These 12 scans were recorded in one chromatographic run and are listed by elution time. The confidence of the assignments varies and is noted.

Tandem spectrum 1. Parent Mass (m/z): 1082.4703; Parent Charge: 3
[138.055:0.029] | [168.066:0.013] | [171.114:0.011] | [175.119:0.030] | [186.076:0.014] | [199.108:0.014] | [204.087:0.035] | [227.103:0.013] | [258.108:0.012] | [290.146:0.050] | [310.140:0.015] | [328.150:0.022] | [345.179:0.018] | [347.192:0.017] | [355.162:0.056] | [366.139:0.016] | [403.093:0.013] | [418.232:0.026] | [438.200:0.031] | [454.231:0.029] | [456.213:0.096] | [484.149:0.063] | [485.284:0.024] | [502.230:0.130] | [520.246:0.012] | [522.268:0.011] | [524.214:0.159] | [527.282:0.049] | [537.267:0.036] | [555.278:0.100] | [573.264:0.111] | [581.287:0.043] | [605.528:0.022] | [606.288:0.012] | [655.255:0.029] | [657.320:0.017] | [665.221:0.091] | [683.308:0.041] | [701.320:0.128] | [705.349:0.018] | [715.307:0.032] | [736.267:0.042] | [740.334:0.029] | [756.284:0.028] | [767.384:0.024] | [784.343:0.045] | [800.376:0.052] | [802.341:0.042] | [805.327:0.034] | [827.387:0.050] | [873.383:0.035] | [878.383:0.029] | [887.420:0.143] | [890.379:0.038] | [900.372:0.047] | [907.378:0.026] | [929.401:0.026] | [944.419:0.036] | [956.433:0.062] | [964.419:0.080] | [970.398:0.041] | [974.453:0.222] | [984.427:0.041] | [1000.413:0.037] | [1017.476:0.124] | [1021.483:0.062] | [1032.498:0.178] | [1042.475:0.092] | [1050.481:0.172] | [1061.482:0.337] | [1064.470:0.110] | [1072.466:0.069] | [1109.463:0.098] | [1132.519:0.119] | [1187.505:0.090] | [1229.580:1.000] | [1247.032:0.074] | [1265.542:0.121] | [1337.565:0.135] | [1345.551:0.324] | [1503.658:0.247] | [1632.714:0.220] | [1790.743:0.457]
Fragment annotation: y1+ (175.119) | y2+ (290.146) | y4+ (502.230) | y5+ (573.264) | y6+ (701.320) | y7+ (800.376) | y8+ (887.420) | y9+ (974.453) | y10+ (1061.482) | y11+ (1132.519) | y12+ (1229.580) | y14+ (1503.658) | y15+ (1632.714) | y17+ (1790.743) | y18++ (964.419) | y20++ (1042.475) | y25++ (1265.542) | y26++ (1345.551) | b2+ (199.108) | b3+ (328.150) | b4+ (456.213) | b5+ (555.278) | b6+ (715.307) | b7+ (802.341) | b8+ (873.383) | y6-H2O+ (683.308) | y9-H2O+ (956.433) | y12-H2O++ (606.288) | y19-NH3++ (984.427) | b3-H2O+ (310.140) | b4-H2O+ (438.200) | b5-H2O+ (537.267) | b7-H2O+ (784.343) | a2+ (171.114) | a5+ (527.282) | internal PE (227.103) | internal EQ (258.108) | internal PEQ (355.162) | internal PEQV (454.231)
Call: TPEQVC[+57.0215]SAC[+57.0215]GAVGHSAENC[+57.0215]PASSSVQAPDDR picked at isotope +1
Confidence: very high
Mods: carbamidomethylation on C6, carbamidomethylation on C9 and carbamidomethylation on C19 | From protein: Exoribonuclease, putative (BN1205_107200, B9QM92) | Protein's organism: Toxoplasma gondii | Observed mass: 3244.389 Da (M+1 peak)

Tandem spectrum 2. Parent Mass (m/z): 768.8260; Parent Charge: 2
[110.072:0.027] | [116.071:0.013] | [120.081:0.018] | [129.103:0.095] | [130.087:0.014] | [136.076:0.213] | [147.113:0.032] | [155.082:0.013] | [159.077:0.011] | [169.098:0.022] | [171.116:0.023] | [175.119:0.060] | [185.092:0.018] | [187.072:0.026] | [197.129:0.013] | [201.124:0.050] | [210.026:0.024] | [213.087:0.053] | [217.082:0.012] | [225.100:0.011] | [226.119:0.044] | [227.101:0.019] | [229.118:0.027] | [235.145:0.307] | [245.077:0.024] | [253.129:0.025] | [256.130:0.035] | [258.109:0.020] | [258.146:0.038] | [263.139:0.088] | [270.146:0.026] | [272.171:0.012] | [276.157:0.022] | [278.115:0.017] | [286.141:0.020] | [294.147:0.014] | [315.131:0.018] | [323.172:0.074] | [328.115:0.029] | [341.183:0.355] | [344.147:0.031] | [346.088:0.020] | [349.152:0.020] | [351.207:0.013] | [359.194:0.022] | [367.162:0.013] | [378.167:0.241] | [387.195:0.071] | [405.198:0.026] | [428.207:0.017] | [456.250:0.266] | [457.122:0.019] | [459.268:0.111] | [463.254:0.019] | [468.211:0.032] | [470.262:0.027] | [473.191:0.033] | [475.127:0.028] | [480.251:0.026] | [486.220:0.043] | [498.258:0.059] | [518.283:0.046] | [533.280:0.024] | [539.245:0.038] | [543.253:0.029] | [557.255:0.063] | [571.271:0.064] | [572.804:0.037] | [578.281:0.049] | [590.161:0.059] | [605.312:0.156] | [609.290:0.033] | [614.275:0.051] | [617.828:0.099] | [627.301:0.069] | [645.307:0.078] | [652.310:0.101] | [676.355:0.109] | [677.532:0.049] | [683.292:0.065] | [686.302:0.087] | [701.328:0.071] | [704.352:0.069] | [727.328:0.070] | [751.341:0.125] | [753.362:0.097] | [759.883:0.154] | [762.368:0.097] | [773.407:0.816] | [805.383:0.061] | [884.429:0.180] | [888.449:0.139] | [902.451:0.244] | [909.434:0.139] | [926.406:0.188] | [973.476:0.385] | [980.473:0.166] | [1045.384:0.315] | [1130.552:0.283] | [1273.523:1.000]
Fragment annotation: y1+ (116.071) | y3+ (359.194) | y4+ (456.250) | y5+ (571.271) | y6+ (686.302) | y9+ (1045.384) | y11+ (1273.523) | b2+ (263.139) | b3+ (378.167) | y3-H2O+ (341.183) | a2+ (235.145) | internal DDP (328.115) | internal DLD (344.147) | internal DDD (346.088) | internal DLDE (473.191) | Imm-Y (136.076)
Call: YVDLDEDDDPDKP picked at isotope +1
Confidence: very high
Mods: none | From protein: GPN-loop GTPase 2 (BN1205_030800, V4ZB64) | Protein's organism: Toxoplasma gondii | Observed mass: 1535.637 Da (M+1 peak)

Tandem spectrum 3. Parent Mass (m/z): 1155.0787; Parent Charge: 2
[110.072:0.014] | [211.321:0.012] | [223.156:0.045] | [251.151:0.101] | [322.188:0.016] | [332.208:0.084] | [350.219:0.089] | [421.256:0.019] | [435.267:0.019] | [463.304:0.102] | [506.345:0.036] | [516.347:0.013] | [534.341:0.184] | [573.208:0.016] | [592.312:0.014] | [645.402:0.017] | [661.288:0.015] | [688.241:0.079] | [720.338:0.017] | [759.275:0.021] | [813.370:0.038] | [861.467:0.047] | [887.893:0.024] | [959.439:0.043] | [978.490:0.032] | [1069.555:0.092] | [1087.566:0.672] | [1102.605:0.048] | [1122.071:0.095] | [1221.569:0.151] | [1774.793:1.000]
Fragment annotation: y4+ (516.347) | y5+ (645.402) | y7+ (861.467) | y9+ (1087.566) | y14+ (1774.793) | y14++ (887.893) | b2+ (251.151) | b3+ (350.219) | b4+ (463.304) | b5+ (534.341) | b10+ (1221.569) | y9-H2O+ (1069.555) | b3-H2O+ (332.208) | a2+ (223.156) | a5+ (506.345) | internal PWC[+57.0215]ED (688.241) | Imm-H (110.072)
Call: HLVLAPWC[+57.0215]EDPESEEQIKK picked at isotope +1
Confidence: high
Mods: carbamidomethylation on C8 | Observed mass: 2308.143 Da (M+1 peak)

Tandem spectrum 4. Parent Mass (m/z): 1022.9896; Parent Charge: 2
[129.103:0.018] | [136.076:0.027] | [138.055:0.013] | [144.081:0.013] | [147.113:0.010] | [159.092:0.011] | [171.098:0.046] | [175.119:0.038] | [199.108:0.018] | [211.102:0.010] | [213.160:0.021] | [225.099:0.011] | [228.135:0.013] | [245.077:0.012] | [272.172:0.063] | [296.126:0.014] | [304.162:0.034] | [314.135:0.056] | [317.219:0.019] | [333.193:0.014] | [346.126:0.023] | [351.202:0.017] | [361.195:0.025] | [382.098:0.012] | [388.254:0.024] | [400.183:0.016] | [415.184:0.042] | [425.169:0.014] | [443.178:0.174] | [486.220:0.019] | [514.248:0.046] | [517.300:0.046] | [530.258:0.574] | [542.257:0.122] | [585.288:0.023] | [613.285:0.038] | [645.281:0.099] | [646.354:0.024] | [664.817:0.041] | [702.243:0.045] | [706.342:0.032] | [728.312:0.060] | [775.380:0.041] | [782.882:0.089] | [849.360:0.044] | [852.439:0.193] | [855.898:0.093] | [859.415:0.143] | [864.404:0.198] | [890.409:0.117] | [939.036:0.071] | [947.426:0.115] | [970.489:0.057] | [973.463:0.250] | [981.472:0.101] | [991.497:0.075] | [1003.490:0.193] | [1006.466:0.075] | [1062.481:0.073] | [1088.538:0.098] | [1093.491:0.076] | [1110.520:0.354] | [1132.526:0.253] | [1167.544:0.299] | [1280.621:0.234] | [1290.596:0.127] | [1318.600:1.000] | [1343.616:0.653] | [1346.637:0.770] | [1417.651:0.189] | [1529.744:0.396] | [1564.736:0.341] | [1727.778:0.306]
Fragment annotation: y1+ (147.113) | y3+ (317.219) | y4+ (388.254) | y5+ (517.300) | y7+ (775.380) | y8+ (890.409) | y9+ (1003.490) | y10+ (1132.526) | y12+ (1318.600) | y13+ (1417.651) | b16+ (1727.778) | y1-H2O+ (129.103) | internal PTD-H2O (296.126) | internal PTD (314.135) | internal TDE (346.126) | internal EVGE (415.184) | internal PTDE (443.178)
Call: LAPTDEVGEELDEEEALGK picked at isotope +1
Confidence: very high
Mods: none | Observed mass: 2043.965 Da (M+1 peak)

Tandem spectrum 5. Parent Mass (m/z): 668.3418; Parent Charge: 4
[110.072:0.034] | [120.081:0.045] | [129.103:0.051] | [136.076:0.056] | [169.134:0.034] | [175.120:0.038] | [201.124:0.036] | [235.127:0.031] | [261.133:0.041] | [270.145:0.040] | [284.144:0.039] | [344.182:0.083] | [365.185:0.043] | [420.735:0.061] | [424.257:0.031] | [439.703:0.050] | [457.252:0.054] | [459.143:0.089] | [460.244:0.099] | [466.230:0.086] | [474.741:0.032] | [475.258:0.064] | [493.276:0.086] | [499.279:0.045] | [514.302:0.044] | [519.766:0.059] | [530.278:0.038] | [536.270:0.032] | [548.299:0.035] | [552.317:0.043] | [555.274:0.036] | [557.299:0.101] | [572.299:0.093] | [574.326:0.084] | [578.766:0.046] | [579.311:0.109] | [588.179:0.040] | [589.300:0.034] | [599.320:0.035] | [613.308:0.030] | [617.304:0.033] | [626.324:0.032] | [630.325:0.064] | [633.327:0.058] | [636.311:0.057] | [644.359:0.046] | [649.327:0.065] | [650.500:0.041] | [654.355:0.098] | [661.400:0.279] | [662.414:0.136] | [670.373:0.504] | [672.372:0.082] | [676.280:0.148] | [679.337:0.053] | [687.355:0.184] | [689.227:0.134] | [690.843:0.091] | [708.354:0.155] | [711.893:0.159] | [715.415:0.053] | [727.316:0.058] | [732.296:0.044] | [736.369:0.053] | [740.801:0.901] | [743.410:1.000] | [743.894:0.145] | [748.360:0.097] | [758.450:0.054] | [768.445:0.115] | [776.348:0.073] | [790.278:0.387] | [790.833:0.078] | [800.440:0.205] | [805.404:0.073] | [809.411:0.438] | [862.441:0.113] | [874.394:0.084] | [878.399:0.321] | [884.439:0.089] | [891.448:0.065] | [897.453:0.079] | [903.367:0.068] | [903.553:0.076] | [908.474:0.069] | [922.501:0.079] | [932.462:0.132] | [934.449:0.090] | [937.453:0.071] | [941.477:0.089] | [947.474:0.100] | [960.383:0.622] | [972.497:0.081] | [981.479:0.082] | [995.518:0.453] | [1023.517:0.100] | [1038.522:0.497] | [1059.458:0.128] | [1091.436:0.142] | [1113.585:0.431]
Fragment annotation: y7+ (884.439) | y8+ (941.477) | y9+ (1038.522) | y9++ (519.766) | y15++ (862.441) | b4+ (493.276) | b5+ (687.355) | b5++ (344.182) | b7+ (947.474) | b9++ (572.299) | y1-H2O+ (129.103) | y14-NH3++ (805.404) | b4-H2O+ (475.258) | b11-H2O++ (679.337) | Imm-H (110.072) | Imm-F (120.081) | Imm-Y (136.076)
Call: HELLH[+57.0215]PYPVMTEKPGEYVAQFK
Confidence: very low
Next best: H[+57.0215]ELLHPYPVMTEKPGEYVAQFK [very low]
Observed mass: 2669.338 Da

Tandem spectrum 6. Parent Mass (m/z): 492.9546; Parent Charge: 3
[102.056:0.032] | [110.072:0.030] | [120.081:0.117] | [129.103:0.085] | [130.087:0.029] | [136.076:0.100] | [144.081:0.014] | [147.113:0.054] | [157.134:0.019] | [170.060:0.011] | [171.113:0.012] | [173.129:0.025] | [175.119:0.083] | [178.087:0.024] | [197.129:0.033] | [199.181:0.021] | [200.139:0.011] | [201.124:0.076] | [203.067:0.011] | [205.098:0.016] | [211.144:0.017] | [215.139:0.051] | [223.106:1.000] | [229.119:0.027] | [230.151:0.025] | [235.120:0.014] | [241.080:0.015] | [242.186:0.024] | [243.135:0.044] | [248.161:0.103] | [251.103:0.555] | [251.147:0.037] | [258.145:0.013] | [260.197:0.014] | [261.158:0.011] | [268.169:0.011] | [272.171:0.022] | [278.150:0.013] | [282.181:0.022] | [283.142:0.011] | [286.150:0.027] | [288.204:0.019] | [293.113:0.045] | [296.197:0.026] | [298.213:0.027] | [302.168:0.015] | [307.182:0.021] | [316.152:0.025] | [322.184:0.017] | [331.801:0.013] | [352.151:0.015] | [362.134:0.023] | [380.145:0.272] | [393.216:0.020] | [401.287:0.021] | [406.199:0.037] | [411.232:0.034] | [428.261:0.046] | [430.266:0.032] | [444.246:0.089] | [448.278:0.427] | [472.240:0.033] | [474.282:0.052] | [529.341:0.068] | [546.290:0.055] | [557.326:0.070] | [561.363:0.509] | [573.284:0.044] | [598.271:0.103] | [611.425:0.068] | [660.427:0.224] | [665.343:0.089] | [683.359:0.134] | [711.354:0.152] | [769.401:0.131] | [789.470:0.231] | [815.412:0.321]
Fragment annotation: y1+ (147.113) | y2+ (248.161) | y4+ (448.278) | y5+ (561.363) | y6+ (660.427) | y7+ (789.470) | b2+ (242.186) | b4+ (444.246) | b5+ (557.326) | b7+ (815.412) | y1-H2O+ (129.103) | y1-NH3+ (130.087) | y2-H2O+ (230.151) | y4-H2O+ (430.266) | internal SDL (316.152) | Imm-E (102.056)
Call: LKSDLEEVISLTK picked at isotope +2
Confidence: very high
Mods: none | From protein: Malic enzyme (BN1205_033670, B9PSB7) | Protein's organism: Toxoplasma gondii | Observed mass: 1475.842 Da (M+2 peak)

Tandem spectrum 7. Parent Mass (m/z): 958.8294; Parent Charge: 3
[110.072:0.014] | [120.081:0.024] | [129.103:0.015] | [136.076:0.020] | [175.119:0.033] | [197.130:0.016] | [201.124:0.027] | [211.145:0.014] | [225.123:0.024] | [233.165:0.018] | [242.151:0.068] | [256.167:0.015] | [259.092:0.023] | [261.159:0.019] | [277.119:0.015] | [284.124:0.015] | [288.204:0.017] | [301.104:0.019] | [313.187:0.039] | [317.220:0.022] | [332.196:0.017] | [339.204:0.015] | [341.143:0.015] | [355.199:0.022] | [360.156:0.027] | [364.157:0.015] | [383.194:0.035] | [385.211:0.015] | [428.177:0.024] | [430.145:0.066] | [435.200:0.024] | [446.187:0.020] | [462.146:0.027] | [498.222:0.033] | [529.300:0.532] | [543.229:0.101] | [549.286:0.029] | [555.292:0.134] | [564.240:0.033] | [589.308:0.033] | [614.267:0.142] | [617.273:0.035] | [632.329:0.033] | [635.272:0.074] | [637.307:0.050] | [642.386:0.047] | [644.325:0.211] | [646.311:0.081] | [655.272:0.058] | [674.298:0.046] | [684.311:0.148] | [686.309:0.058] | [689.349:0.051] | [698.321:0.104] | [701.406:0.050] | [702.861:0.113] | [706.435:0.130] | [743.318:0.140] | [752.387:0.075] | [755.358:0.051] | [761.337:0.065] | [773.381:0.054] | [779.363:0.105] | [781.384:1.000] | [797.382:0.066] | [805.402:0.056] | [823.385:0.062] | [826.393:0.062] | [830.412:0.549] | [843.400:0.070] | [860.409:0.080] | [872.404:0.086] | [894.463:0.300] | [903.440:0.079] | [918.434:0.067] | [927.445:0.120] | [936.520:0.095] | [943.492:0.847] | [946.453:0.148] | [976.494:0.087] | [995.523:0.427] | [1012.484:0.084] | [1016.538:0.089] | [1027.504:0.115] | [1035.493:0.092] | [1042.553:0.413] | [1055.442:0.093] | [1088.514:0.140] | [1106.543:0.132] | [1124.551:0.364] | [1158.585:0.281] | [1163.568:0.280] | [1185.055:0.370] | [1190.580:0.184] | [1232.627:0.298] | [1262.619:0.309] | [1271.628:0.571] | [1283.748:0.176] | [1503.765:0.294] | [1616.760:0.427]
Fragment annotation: y5+ (555.292) | y7+ (781.384) | y8+ (894.463) | y9+ (995.523) | y10+ (1124.551) | y11+ (1271.628) | b2+ (242.151) | b3+ (313.187) | b13++ (702.861) | b14+ (1503.765) | b14++ (752.387) | y1-H2O+ (129.103) | y2-NH3+ (201.124) | y10-H2O+ (1106.543) | b2-NH3+ (225.123) | internal AAL (256.167) | internal AALE (385.211) | internal PEHA (435.200) | internal PEHAE (564.240) | Imm-H (110.072) | Imm-F (120.081)
Call: LQAALEQEHLVDGVVFETLPEHAEAK picked at isotope +1
Confidence: high
Mods: none | From protein: Homocysteine S-methyltransferase-1 (BN1205_076690, B6KB25) | Protein's organism: Toxoplasma gondii | Observed mass: 2873.466 Da (M+1 peak)

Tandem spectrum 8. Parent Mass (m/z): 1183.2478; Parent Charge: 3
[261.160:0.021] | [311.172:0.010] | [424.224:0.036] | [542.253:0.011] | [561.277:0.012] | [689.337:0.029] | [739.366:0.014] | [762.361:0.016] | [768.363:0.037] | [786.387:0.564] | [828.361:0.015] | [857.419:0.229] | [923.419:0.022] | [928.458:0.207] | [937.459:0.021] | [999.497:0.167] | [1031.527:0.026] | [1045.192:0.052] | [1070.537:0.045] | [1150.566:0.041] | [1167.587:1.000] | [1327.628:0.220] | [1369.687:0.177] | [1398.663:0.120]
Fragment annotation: y5+ (561.277) | y7+ (689.337) | y8+ (786.387) | y9+ (857.419) | y10+ (928.458) | y11+ (999.497) | y12+ (1070.537) | y13+ (1167.587) | y14+ (1327.628) | y15+ (1398.663) | b2+ (261.160) | b3+ (424.224) | b6+ (739.366) | y8-H2O+ (768.363) | y13-NH3+ (1150.566) | y17-NH3++ (762.361) | internal PAAA (311.172)
Call: FIYLSDIC[+57.0215]SSLHPSTLATAAAC[+57.0215]PAAAAPGASANNR picked at isotope +1
Confidence: low
Next best: FLYLSDIC[+57.0215]SSLHPSTLATAAAC[+57.0215]PAAAAPGASANNR picked at isotope +1 [low]
Observed mass: 3546.722 Da (M+1 peak)

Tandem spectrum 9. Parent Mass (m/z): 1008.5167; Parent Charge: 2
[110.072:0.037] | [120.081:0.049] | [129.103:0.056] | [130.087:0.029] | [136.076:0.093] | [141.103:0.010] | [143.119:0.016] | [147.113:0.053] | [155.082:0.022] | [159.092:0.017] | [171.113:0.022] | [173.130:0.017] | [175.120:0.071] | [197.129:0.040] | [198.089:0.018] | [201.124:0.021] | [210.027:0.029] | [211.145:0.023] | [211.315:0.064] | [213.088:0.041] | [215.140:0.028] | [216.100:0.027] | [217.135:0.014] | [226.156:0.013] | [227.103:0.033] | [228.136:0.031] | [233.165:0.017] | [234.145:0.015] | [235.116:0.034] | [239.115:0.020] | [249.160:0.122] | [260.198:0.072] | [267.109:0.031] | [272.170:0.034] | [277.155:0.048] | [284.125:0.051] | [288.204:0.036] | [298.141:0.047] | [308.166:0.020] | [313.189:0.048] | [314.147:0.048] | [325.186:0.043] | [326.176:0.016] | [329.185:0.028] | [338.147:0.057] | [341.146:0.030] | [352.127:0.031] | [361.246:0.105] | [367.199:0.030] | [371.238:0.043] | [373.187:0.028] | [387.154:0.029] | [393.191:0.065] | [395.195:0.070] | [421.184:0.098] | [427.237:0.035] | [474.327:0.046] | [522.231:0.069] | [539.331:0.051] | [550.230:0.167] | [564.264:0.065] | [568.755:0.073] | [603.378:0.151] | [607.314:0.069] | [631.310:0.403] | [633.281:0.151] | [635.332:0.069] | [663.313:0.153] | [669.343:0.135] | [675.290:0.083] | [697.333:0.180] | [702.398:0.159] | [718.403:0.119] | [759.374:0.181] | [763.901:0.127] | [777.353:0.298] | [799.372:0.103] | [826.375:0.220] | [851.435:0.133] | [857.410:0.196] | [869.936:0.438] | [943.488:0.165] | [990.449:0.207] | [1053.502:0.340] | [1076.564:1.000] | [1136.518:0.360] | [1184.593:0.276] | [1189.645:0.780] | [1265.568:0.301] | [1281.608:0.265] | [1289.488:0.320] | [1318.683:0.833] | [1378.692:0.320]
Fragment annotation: y1+ (147.113) | y2+ (260.198) | y3+ (361.246) | y4+ (474.327) | y5+ (603.378) | y6+ (718.403) | y9+ (1076.564) | y10+ (1189.645) | y11+ (1318.683) | y13++ (763.901) | y15++ (869.936) | b2+ (277.155) | b6+ (697.333) | b7+ (826.375) | b9+ (1053.502) | y1-H2O+ (129.103) | y1-NH3+ (130.087) | a2+ (249.160) | internal LT-H2O (197.129) | internal LP (211.145) | internal PD (213.088) | internal LT (215.140) | internal IN (228.136) | internal HE-CO (239.115) | internal HE (267.109) | internal PDA (284.125) | internal AHE (338.147) | internal PDAH (421.184) | internal PDAHE (550.230) | internal PDAHEI (663.313) | Imm-H (110.072) | Imm-Y (136.076)
Call: YLPDAHEINLMDELTLK picked at isotope +1
Confidence: very high
Mods: none | From protein: RNA helicase (BN1205_097040, B6K8Y9) | Protein's organism: Toxoplasma gondii | Observed mass: 2015.019 Da (M+1 peak)

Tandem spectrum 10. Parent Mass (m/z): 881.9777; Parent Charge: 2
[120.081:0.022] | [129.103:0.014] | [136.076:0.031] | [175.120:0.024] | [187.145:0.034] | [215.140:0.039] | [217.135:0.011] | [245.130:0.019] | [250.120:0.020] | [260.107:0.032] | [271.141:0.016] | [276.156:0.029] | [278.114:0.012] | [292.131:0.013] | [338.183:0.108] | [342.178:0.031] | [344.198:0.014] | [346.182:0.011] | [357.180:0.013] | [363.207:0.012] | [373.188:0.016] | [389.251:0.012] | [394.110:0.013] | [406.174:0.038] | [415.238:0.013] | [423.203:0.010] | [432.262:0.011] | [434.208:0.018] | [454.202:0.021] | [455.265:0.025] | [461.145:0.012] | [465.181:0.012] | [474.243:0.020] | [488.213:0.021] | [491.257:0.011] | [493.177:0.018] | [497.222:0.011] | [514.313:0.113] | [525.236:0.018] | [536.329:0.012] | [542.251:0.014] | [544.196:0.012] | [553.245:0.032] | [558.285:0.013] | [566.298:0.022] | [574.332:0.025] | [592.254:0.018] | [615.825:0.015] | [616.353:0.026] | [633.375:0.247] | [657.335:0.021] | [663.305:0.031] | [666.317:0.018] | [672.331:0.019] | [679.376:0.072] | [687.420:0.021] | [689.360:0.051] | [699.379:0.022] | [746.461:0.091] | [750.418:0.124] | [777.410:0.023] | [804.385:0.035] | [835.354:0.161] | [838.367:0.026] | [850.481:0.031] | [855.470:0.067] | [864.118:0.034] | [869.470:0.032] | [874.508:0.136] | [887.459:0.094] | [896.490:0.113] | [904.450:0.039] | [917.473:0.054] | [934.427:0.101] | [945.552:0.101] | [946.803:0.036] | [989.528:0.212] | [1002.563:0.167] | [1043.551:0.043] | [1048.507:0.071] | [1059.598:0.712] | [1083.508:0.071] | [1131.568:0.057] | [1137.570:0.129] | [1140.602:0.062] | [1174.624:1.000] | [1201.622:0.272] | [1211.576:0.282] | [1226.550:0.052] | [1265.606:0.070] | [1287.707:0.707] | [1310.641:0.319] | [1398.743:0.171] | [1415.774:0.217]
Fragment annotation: y1+ (175.120) | y3+ (389.251) | y4+ (536.329) | y5+ (633.375) | y6+ (746.461) | y7+ (874.508) | y8+ (945.552) | y9+ (1002.563) | y10+ (1059.598) | y11+ (1174.624) | y12+ (1287.707) | y13+ (1415.774) | b2+ (215.140) | b3+ (346.182) | b4+ (474.243) | y5-NH3+ (616.353) | y13-NH3+ (1398.743) | y13-H2O++ (699.379) | a2+ (187.145) | internal LM (245.130) | internal MQ (260.107) | internal QLD (357.180) | Imm-F (120.081)
Call: TLMQLDGGAQLPFITR picked at isotope +2
Confidence: very high
Mods: none | Observed mass: 1761.941 Da (M+2 peak)

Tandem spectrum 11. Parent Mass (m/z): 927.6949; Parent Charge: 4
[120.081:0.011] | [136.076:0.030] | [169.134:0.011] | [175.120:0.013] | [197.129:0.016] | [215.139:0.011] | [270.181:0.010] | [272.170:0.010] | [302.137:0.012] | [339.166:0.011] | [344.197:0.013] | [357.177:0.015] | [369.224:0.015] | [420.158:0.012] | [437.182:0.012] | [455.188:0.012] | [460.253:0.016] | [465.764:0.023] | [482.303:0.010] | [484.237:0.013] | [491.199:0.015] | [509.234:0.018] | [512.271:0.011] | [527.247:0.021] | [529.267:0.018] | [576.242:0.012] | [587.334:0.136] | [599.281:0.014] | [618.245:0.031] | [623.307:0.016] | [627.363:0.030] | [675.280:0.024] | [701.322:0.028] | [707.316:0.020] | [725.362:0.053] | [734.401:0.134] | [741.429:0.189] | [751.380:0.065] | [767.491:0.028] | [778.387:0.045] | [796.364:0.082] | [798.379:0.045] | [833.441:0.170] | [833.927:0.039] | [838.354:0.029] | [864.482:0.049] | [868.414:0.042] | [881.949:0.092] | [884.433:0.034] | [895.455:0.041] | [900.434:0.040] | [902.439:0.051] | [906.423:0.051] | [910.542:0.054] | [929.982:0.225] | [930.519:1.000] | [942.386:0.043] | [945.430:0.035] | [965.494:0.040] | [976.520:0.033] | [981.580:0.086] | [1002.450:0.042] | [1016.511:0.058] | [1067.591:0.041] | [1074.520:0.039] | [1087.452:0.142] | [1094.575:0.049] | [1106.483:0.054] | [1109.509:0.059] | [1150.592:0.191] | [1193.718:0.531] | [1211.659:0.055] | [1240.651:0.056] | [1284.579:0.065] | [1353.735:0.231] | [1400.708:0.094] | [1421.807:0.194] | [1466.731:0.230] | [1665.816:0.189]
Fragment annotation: y1+ (175.120) | y2+ (272.170) | y5+ (587.334) | y6+ (734.401) | y8+ (930.519) | y8++ (465.764) | y10+ (1150.592) | y12+ (1400.708) | y15+ (1665.816) | y15++ (833.441) | y16++ (881.949) | b8+ (942.386) | b4-NH3+ (455.188) | b5-NH3+ (618.245) | b6-NH3+ (675.280) | b9-H2O+ (1087.452) | internal PV-CO (169.134) | internal PV (197.129) | internal PVF (344.197) | internal PGTT (357.177) | internal PPPPA (460.253) | Imm-F (120.081) | Imm-Y (136.076)
Call: QQSQYGYSYPGTTSTPTPPPPASYGYPVFPAFPR picked at isotope +1
Confidence: high
Mods: none | From protein: Dense granule protein 4 (GRA4, Q27002) | Protein's organism: Toxoplasma gondii | Observed mass: 3706.750 Da (M+1 peak)

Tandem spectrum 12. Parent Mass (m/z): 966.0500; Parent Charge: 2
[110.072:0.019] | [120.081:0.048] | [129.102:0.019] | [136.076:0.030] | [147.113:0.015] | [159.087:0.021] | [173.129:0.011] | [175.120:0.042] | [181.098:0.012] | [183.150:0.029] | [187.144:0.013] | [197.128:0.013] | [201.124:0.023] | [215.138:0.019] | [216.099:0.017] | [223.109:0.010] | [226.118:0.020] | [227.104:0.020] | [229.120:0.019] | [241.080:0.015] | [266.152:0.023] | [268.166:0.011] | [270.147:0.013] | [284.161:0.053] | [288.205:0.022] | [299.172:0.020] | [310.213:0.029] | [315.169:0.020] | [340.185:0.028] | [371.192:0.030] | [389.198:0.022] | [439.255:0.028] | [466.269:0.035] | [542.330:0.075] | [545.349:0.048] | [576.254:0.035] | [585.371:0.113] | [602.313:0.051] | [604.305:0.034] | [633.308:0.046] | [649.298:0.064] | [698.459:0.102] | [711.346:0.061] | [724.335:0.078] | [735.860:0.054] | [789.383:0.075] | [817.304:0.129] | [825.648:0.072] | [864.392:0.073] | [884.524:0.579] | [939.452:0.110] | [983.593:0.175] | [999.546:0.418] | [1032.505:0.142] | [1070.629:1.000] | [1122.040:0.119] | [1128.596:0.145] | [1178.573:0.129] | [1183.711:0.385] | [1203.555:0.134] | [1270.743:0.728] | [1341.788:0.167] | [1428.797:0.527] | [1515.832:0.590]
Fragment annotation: y1+ (175.120) | y2+ (288.205) | y5+ (585.371) | y6+ (698.459) | y8+ (884.524) | y9+ (983.593) | y10+ (1070.629) | y11+ (1183.711) | y12+ (1270.743) | y13+ (1341.788) | y15+ (1515.832) | b2+ (201.124) | b3-H2O+ (284.161) | a2+ (173.129) | internal TL-CO (187.144) | internal TL-H2O (197.128) | internal TL (215.138)
Call: LSTLSSASLSVGELPSLLR picked at isotope +1
Confidence: very high
Mods: none | From protein: Putative eukaryotic initiation factor-2B, epsilon subunit (BN1205_020170, A0A125YIS6) | Protein's organism: Toxoplasma gondii | Observed mass: 1930.085 Da (M+1 peak)

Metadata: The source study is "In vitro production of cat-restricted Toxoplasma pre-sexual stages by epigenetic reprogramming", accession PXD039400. The study covers Homo sapiens and Toxoplasma gondii RH. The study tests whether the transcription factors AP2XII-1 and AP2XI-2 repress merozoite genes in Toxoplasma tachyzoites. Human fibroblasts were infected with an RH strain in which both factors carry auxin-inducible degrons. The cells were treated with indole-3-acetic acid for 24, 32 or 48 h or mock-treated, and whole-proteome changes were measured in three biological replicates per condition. The sample: strain: RH AP2XII-1 mAID / AP2XI-2 mAID; material: infected human foreskin fibroblast cells; genotype: AP2XII-1 and AP2XI-2 conditional double knockdown (auxin-inducible degron); treatment: indole-3-acetic acid (AP2 depletion); time: 48 h; medium: DMEM with 10% fetal bovine serum. Enzyme used for proteolysis: trypsin. The spectra were recorded on Q Exactive HF.